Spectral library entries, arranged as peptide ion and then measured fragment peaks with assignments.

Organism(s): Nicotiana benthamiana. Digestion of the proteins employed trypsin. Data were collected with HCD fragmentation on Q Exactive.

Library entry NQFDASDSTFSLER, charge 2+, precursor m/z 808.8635
169.096: 85
174.160: 72
175.118: 236 y1
179.048: 55
181.060: 44
184.071: 72
197.128: 58
199.180: 67
203.102: 42
209.054: 102
213.087: 46
215.113: 72 a2
225.099: 62 b2-H2O
226.082: 433 b2-NH3
243.108: 795 b2
243.132: 46 internal-LE
244.091: 43
284.125: 43
284.200: 40
304.161: 74 y2
331.143: 41
346.124: 71
353.219: 104
369.213: 68
373.150: 53 b3-NH3
390.177: 172 b3
417.247: 76 y3
443.178: 42
444.231: 44
470.167: 71
471.153: 65
488.181: 85 b4-NH3
490.263: 59
501.252: 60
504.280: 151 y4
505.205: 90 b4
505.275: 46
514.208: 41
529.320: 43
576.242: 45 b5
651.346: 121 y5
652.333: 44
701.362: 93
717.388: 95
718.380: 49
752.393: 129 y6
761.815: 45
788.430: 161
790.407: 43
839.425: 373 y7
901.504: 82
954.454: 376 y8
988.540: 145
1023.482: 71 y9-H2O
1041.483: 580 y9
1094.518: 60 y10-H2O
1101.627: 51
1112.520: 454 y10
1159.596: 52
1209.552: 50
1227.548: 738 y11
1227.826: 42
1356.593: 66
1374.615: 999 y12
P(correct): 0.99

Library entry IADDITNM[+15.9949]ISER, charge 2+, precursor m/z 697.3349
157.133: 514 a2
158.092: 67 y1-NH3
159.091: 96
170.060: 47
175.119: 344 y1
185.128: 501 b2
186.087: 55
187.070: 42 internal-AD
201.123: 92 internal-IS
215.138: 46 internal-IT
231.061: 47 internal-DD
243.108: 48
246.155: 141
270.108: 123
288.119: 104
300.154: 152 b3
302.097: 222 internal-ADD
304.162: 74 y2
331.208: 48
341.218: 80
344.146: 77 internal-DDI
369.178: 89
387.185: 117 a4
391.193: 277 y3
397.173: 64 b4-H2O
415.181: 520 b4
494.269: 96
498.224: 61
500.271: 133
503.256: 90
504.275: 188 y4
538.245: 45
560.277: 624
587.317: 56 y5-CH4SO
593.339: 113
629.316: 45 b6
633.290: 107
639.288: 65
651.310: 108 y5
659.347: 287
701.356: 148 y6-CH4SO
704.315: 59
722.325: 61
732.368: 57
740.329: 50
749.429: 228
765.355: 318 y6
802.405: 548 y7-CH4SO
822.410: 104
849.381: 73 y7-NH3
866.402: 999 y7
877.493: 107
915.488: 119 y8-CH4SO
947.560: 84
979.484: 246 y8
991.528: 186
1007.486: 71
1030.515: 112 y9-CH4SO
1094.517: 230 y9
1145.541: 440 y10-CH4SO
1192.539: 43
1209.542: 479 y10
1216.575: 206 y11-CH4SO
1280.575: 301 y11
P(correct): 0.99

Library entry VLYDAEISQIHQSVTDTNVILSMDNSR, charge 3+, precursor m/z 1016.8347
175.119: 51 y1
185.164: 789 a2
213.159: 617 b2
216.098: 64 internal-SQ
262.150: 58 y2
277.153: 64 internal-LY
279.097: 80 internal-YD
316.113: 55 internal-DAE
331.201: 53
350.134: 79 internal-YDA
376.187: 194
392.181: 81 internal-LYD
429.196: 60 internal-DAEI
463.216: 77 internal-LYDA
479.176: 103 internal-YDAE
491.229: 118
528.267: 63
531.238: 57
562.285: 69 b5
592.260: 124
594.300: 58
622.259: 213 y5
691.328: 190 b6
709.291: 767 y6
804.410: 107 b7
822.375: 912 y7
920.435: 58
935.458: 999 y8
951.454: 71
958.955: 153 y17(2+)
982.447: 55
996.467: 74
999.492: 59
1007.987: 80 b18(2+)
1034.529: 245 y9
1057.509: 145
1058.024: 126
1114.539: 75 y20-NH3(2+)
1123.043: 210 y20(2+)
1148.564: 184 y10
1171.578: 75
1179.587: 136 y21(2+)
1185.557: 51
1190.632: 116
1211.558: 69
1244.112: 125 y22(2+)
1249.619: 171 y11
1261.672: 75
1279.635: 134 b23(2+)
1310.632: 97
1328.641: 106 b24-NH3(2+)
1337.143: 190 b24(2+)
1364.642: 131 y12
1410.159: 139 y25-NH3(2+)
1417.778: 61
1418.676: 350 y25(2+)
1423.709: 64
1465.693: 276 y13
1564.761: 60 y14
1565.781: 97 b14-H2O
1583.806: 59 b14
1651.793: 191 y15
1779.856: 92 y16
1916.910: 126 y17
P(correct): 0.99

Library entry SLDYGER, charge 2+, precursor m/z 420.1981
155.117: 14
158.092: 33 y1-NH3
159.076: 22 internal-GE-CO
159.112: 37
166.982: 32
169.097: 19
173.128: 999 a2
175.119: 181 y1
185.092: 15
187.071: 13 internal-GE
187.108: 31
187.144: 19
197.128: 25
201.123: 170 b2
204.135: 11
210.025: 35
215.139: 51
221.128: 36
226.118: 11
226.154: 12
229.118: 21 internal-LD
234.145: 22
246.125: 11
251.102: 46 internal-DY-CO
267.143: 11
279.097: 19 internal-DY
298.139: 14 b3-H2O
298.698: 37
303.138: 24
304.164: 16 y2
306.695: 25
308.128: 11
316.151: 45 b3
317.663: 22
326.146: 21
335.189: 17
336.119: 13 internal-DYG
344.157: 40 y3-NH3
361.182: 102 y3
371.238: 49
381.213: 18
464.225: 14
468.249: 13
501.280: 15
506.226: 11
507.226: 23
510.271: 12
524.245: 418 y4
565.298: 56
573.335: 11
575.260: 12
596.386: 54
604.236: 12
606.253: 21
612.384: 28
621.262: 31 y5-H2O
622.246: 43 y5-NH3
623.257: 12
625.295: 27
639.273: 809 y5
652.333: 46
739.361: 75
740.350: 41
752.363: 22 y6
P(correct): 0.99